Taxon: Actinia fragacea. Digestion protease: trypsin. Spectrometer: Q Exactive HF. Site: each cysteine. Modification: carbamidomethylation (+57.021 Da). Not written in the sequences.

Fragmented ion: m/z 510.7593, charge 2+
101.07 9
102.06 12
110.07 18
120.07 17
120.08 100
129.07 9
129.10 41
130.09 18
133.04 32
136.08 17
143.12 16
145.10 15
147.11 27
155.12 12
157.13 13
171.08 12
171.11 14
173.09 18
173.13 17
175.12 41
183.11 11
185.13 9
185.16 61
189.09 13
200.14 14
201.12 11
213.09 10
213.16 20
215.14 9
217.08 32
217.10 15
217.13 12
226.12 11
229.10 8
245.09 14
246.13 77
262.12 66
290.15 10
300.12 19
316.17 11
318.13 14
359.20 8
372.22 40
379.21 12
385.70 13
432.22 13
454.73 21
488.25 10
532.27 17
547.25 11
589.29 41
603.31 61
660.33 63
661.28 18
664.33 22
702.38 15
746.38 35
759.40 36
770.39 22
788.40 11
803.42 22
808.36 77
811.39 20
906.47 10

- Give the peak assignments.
  y1 = 175.12, y3 = 359.20, y4 = 488.25, y5 = 589.29, y6 = 660.33, y7 = 759.40, b2 = 262.12, b4 = 432.22, b2-NH3 = 245.09, int TES-H2O = 300.12, int TES = 318.13, E immonium = 102.06, F immonium = 120.08

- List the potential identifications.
  FNVATESPR
How sure: strong
Alternative assignments: none

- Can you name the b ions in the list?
  b2 and b4.

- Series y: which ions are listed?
  y1, y3, y4, y5, y6 and y7.